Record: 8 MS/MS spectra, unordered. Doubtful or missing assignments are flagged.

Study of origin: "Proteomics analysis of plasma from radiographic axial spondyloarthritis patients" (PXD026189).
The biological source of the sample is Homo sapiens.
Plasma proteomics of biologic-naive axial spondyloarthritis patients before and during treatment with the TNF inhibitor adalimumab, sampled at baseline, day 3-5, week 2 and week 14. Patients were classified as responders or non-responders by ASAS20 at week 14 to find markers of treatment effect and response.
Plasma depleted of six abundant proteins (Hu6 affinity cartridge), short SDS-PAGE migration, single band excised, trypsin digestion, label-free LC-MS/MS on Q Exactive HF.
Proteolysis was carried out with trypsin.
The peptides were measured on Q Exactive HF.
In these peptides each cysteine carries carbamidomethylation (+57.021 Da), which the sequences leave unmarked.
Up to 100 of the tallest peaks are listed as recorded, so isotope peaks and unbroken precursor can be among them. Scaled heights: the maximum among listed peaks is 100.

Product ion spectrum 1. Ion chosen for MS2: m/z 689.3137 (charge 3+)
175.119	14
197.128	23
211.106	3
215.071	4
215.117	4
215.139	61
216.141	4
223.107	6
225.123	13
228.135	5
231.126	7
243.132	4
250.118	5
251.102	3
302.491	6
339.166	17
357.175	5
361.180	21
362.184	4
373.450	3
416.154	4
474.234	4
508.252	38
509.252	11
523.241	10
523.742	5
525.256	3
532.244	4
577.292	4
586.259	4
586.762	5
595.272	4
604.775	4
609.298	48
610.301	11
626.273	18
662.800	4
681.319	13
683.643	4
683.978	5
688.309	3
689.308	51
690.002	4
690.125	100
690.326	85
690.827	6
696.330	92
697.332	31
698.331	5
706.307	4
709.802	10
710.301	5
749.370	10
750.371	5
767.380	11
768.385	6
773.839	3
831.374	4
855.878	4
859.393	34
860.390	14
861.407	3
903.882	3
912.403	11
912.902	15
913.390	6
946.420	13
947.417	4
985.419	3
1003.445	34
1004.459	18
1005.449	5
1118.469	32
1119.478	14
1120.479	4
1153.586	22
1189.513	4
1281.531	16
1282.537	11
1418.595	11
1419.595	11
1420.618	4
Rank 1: Q(deam)LNYKHYDGSYSTFGER (confidence 0.98)
Taxon: Homo sapiens
Precursor neutral mass: 2064.919 Da
Order not shown by the fragments: Q1-L2, G15-E16
Fragment assignments: y1+ = 175.119, a2+ = 215.139, a2+ isotope = 216.141, int SY-CO = 223.107, b2-H2O+ = 225.123, int LN = 228.135, b2+ = 243.132, int SY = 251.102, b3-H2O+ = 339.166, b3+ = 357.175, y3+ = 361.180, y3+ isotope = 362.184, int HYD = 416.154, y4+ = 508.252, y4+ isotope = 509.252, b8-H2O++ = 523.241, b8-H2O++ isotope = 523.742, b8++ = 532.244, b10-H2O++ = 595.272, y5+ = 609.298, y5+ isotope = 610.301, precursor-NH3+++ = 683.643, precursor-NH3+++ isotope = 683.978, precursor+++ = 689.308, y6+ = 696.330, y6+ isotope = 697.332, y6+ 2nd isotope = 698.331, y12++ = 709.802, y12++ isotope = 710.301, b6-H2O+ = 767.380, b6-H2O+ isotope = 768.385, y13++ = 773.839, y7+ = 859.393, y7+ isotope = 860.390, y15-NH3++ = 903.882, y15++ = 912.403, y15++ isotope = 912.902, y8+ = 946.420, y8+ isotope = 947.417, y9-H2O+ = 985.419, y9+ = 1003.445, y10+ = 1118.469, y10+ isotope = 1119.478, y10+ 2nd isotope = 1120.479, b10-H2O+ = 1189.513, y11+ = 1281.531, y11+ isotope = 1282.537, y12+ = 1418.595, y12+ isotope = 1419.595

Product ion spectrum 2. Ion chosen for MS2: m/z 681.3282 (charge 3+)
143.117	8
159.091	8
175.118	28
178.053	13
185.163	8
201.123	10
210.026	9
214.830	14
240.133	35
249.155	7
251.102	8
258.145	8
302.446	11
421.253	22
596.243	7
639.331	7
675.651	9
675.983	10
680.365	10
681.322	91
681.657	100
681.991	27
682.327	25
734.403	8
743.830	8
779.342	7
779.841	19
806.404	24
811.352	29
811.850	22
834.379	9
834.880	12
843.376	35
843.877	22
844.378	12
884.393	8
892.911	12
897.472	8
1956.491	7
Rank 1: GSLVQASEANLQAAQDFVR with a potassium ion in place of a proton (+37.956 Da); the site is not settled (confidence 0.40)
Precursor neutral mass: 2040.963 Da
Fragment assignments: y1+ = 175.118, int SL = 201.123, b3-H2O+ = 240.133, b3+ = 258.145, y3+ = 421.253, precursor-NH3+++ = 675.651, precursor-NH3+++ isotope = 675.983, precursor+++ = 681.322, precursor+++ isotope = 681.657, precursor+++ 2nd isotope = 681.991, precursor+++ 3rd isotope = 682.327, y13++ = 743.830, y14++ = 779.342, y7+ = 806.404, y15-H2O++ = 834.379, y15-NH3++ = 834.880, y15++ = 843.376, y15++ isotope = 843.877, y15++ 2nd isotope = 844.378, y16-NH3++ = 884.393, y16++ = 892.911

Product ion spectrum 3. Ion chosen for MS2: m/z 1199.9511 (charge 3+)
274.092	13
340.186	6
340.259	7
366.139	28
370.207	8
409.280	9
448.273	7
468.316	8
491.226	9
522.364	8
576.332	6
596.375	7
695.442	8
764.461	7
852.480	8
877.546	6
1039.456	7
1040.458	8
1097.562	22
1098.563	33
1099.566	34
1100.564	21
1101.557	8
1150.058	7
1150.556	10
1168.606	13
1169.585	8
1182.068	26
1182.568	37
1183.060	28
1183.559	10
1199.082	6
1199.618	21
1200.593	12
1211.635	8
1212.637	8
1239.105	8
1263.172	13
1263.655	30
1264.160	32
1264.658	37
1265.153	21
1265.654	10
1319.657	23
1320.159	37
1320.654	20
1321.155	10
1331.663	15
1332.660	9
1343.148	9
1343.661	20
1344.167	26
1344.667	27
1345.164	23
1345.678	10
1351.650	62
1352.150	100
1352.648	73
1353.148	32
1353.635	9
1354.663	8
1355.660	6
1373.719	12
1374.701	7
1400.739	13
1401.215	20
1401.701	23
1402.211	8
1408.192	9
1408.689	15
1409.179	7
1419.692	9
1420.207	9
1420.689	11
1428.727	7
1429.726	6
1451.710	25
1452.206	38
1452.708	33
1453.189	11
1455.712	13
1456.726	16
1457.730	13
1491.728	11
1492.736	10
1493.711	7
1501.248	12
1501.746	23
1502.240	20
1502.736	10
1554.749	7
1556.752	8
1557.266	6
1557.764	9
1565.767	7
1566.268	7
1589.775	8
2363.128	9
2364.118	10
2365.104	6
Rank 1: LLLQQVSLPELPGEYSM(ox)KVTGEGCVYLQTSLK isolated at M+1 (confidence 0.90)
Taxon: Homo sapiens
Precursor neutral mass: 3596.831 Da (M+1 peak)
Order not shown by the fragments: P9-L11, P12-V19, G21-E22, G23-V25, Y26-L27, T29-K32
Fragment assignments: int LPE = 340.186, b3+ = 340.259, int LQQ = 370.207, y4+ = 448.273, b4+ = 468.316, y5+ = 576.332, b5+ = 596.375, b6+ = 695.442, b7-H2O+ = 764.461, y7+ = 852.480, b8-H2O+ = 877.546, y21-CH4SO++ = 1150.058, y21-CH4SO++ isotope = 1150.556, y10+ = 1168.606, y21++ = 1182.068, y21++ isotope = 1182.568, y21++ 2nd isotope = 1183.060, y21++ 3rd isotope = 1183.559, precursor+++ = 1199.618, y24-CH4SO++ = 1319.657, y24-CH4SO++ isotope = 1320.159, y24-CH4SO++ 2nd isotope = 1320.654, y24-CH4SO++ 3rd isotope = 1321.155, y24-NH3++ = 1343.148, y24-NH3++ isotope = 1343.661, y24-NH3++ 2nd isotope = 1344.167, y24-NH3++ 3rd isotope = 1344.667, y24++ = 1351.650, y24++ isotope = 1352.150, y24++ 2nd isotope = 1352.648, y24++ 3rd isotope = 1353.148, y12+ = 1354.663, y12+ isotope = 1355.660, y25++ = 1408.192, y25++ isotope = 1408.689, y25++ 2nd isotope = 1409.179, y26++ = 1451.710, y26++ isotope = 1452.206, y26++ 2nd isotope = 1452.708, y13+ = 1455.712, y13+ isotope = 1456.726, y13+ 2nd isotope = 1457.730, y27++ = 1501.248, y27++ isotope = 1501.746, y27++ 2nd isotope = 1502.240, y27++ 3rd isotope = 1502.736, y28-NH3++ = 1556.752, y28-NH3++ isotope = 1557.266, y28-NH3++ 2nd isotope = 1557.764, y21+ = 2363.128, y21+ isotope = 2364.118, y21+ 2nd isotope = 2365.104

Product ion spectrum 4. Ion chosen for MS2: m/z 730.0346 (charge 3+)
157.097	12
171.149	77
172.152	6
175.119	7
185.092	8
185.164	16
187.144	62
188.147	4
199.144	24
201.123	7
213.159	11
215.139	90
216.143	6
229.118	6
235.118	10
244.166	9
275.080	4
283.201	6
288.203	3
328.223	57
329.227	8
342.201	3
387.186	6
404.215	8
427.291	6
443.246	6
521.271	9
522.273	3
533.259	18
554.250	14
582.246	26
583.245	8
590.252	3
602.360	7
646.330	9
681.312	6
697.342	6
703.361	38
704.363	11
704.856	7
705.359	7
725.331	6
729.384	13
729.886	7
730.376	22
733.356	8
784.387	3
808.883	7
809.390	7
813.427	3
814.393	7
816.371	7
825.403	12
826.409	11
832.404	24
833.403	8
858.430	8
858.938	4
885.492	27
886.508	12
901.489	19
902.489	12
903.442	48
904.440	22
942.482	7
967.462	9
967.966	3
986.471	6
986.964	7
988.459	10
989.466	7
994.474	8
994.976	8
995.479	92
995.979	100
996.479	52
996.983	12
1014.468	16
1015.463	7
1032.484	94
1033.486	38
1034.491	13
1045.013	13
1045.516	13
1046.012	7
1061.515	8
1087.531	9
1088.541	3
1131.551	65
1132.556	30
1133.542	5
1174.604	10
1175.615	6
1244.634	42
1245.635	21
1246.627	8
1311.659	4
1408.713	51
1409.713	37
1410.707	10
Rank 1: VVGGCVAHPHSW(ox)PWQVSLR (confidence 0.60); or VVGGCVAHPHSWPW(ox)QVSLR (confidence 0.10)
Localization is not certain.
Precursor neutral mass: 2187.082 Da
Fragment assignments, taking the likeliest candidate: a2+ = 171.149, a2+ isotope = 172.152, y1+ = 175.119, b2+ = 199.144, int GGC = 275.080, y2+ = 288.203, y7++ = 443.246, y5+ = 602.360, y11++ = 704.856, y11++ isotope = 705.359, y14++ = 858.430, y14++ isotope = 858.938, y7+ = 885.492, y17-H2O++ = 986.471, y17-H2O++ isotope = 986.964, y17++ = 995.479, y17++ isotope = 995.979, y17++ 2nd isotope = 996.479, y17++ 3rd isotope = 996.983, y18++ = 1045.013, y18++ isotope = 1045.516, y18++ 2nd isotope = 1046.012, y9+ = 1174.604, y9+ isotope = 1175.615, y10+ = 1311.659, y11+ = 1408.713, y11+ isotope = 1409.713, y11+ 2nd isotope = 1410.707

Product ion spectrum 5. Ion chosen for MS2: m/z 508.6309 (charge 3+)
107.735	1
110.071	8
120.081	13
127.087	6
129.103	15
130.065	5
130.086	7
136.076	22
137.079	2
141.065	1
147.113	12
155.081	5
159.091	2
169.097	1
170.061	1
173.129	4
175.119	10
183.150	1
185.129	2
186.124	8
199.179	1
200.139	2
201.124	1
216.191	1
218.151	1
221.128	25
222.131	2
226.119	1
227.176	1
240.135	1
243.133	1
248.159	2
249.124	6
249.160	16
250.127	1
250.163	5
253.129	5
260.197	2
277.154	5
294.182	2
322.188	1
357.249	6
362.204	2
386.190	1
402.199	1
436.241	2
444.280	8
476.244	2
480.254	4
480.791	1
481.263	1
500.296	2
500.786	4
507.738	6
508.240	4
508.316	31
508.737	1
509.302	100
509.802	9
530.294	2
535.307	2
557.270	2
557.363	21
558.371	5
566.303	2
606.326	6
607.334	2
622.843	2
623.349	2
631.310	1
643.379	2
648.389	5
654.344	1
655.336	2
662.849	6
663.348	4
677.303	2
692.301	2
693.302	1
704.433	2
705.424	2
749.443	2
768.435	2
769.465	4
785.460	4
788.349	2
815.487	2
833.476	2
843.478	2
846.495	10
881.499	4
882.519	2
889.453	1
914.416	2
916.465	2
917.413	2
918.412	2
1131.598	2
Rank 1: KSSNLIILEEHLK (confidence 0.70)
Precursor neutral mass: 1522.871 Da
Fragment assignments: immonium H = 110.071, y1-H2O+ = 129.103, y1-NH3+ = 130.086, y1+ = 147.113, y2+ = 260.197, b6++ = 322.188, b5+ = 530.294, b6+ = 643.379, y5+ = 655.336, y6+ = 768.435, y7+ = 881.499

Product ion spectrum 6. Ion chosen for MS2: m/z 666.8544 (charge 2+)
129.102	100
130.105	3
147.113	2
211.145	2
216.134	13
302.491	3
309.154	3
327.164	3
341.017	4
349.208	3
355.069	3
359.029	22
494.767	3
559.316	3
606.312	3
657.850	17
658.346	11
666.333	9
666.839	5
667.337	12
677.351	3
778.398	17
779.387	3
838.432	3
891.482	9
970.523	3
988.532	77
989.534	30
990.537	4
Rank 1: ESKPLTAQ(deam)QTTK (confidence 0.75); or ESKPLTAQQ(deam)TTK (confidence 0.25)
Localization is not certain.
Taxon: Homo sapiens
Precursor neutral mass: 1331.694 Da
Fragment assignments, taking the likeliest candidate: y1-H2O+ = 129.102, y1-H2O+ isotope = 130.105, y1+ = 147.113, int PL = 211.145, int SK = 216.134, b3-H2O+ = 327.164, y3+ = 349.208, y9++ = 494.767, y5+ = 606.312, precursor-H2O++ = 657.850, precursor-H2O++ isotope = 658.346, y6+ = 677.351, y7+ = 778.398, b8-H2O+ = 838.432, y8+ = 891.482, y9-H2O+ = 970.523, y9+ = 988.532, y9+ isotope = 989.534, y9+ 2nd isotope = 990.537

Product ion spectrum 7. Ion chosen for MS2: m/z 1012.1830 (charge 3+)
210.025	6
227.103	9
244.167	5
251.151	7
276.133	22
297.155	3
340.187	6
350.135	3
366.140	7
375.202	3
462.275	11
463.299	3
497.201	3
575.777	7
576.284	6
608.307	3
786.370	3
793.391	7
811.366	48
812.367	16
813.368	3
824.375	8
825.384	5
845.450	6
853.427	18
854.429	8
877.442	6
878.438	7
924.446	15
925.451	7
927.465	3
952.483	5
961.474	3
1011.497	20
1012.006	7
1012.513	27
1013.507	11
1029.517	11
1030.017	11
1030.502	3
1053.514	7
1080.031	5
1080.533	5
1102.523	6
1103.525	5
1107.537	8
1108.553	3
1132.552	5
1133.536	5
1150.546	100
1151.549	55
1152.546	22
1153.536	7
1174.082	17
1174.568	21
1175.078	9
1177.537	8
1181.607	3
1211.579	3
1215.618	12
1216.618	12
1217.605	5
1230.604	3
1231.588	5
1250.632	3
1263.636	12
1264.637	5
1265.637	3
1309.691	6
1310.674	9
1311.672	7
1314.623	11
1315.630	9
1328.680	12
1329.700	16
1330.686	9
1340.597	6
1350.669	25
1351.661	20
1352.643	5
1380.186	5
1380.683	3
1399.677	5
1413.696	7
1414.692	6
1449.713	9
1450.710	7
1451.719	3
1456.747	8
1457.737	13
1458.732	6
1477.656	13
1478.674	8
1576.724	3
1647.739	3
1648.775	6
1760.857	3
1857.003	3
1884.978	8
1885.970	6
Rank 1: FQVDNNN(deam)RLLLQQ(deam)VSLPELPGEYSMK (confidence 0.25); or FQVDN(deam)NNRLLLQQ(deam)VSLPELPGEYSMK (confidence 0.25); or FQVDN(deam)NNRLLLQQVSLPELPGEYSMK isolated at M+1 (confidence 0.15); or FQVDNN(deam)NRLLLQQ(deam)VSLPELPGEYSMK (confidence 0.15)
Taxon: Homo sapiens
Precursor neutral mass: 3033.527 Da
Fragment assignments, taking the likeliest candidate: int PE = 227.103, b2+ = 276.133, int LPE = 340.187, int GEY = 350.135, b3+ = 375.202, y10++ = 575.777, b10++ = 608.307, b13++ = 793.391, y7+ = 811.366, y7+ isotope = 812.367, y7+ 2nd isotope = 813.368, b15-H2O++ = 877.442, y8+ = 924.446, y8+ isotope = 925.451, b9+ = 1102.523, b9+ isotope = 1103.525, y10-H2O+ = 1132.552, y10-NH3+ = 1133.536, y10+ = 1150.546, y10+ isotope = 1151.549, y10+ 2nd isotope = 1152.546, b10+ = 1215.618, b10+ isotope = 1216.618, y11+ = 1263.636, y11+ isotope = 1264.637, y11+ 2nd isotope = 1265.637, b11-H2O+ = 1310.674, b11-H2O+ isotope = 1311.672, b11+ = 1328.680, y23++ = 1330.686, y12+ = 1350.669, y12+ isotope = 1351.661, y24++ = 1380.186, y24++ isotope = 1380.683, y13+ = 1449.713, y13+ isotope = 1450.710, y13+ 2nd isotope = 1451.719, b12+ = 1456.747, b16+ = 1884.978, b16+ isotope = 1885.970

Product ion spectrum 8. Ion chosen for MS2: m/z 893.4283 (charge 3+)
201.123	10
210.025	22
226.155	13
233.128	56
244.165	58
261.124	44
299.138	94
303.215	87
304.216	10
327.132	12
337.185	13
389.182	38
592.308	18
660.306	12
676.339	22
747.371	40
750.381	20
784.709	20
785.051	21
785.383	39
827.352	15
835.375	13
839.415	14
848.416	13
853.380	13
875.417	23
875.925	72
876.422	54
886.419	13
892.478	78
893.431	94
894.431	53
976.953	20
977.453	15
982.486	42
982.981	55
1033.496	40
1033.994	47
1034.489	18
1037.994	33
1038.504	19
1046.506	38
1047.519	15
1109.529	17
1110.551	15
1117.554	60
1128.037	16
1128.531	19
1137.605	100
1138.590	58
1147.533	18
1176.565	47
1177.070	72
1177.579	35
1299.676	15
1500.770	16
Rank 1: YYPYQSFQ(deam)TPQHPSFLFQDKR (confidence 0.65); or YYPYQSFQTPQ(deam)HPSFLFQDKR (confidence 0.10)
Localization is not certain.
Precursor neutral mass: 2677.263 Da
Fragment assignments, taking the likeliest candidate: a2+ = 299.138, y2+ = 303.215, y2+ isotope = 304.216, b2+ = 327.132, int PYQ = 389.182, int PSFLF = 592.308, y5-NH3+ = 676.339, y12++ = 750.381, y19+++ = 784.709, y16++ = 982.486, y16++ isotope = 982.981, y17-NH3++ = 1037.994, y17-NH3++ isotope = 1038.504, y17++ = 1046.506, y18++ = 1128.037, y18++ isotope = 1128.531, y9+ = 1137.605, y19++ = 1176.565, y19++ isotope = 1177.070, y19++ 2nd isotope = 1177.579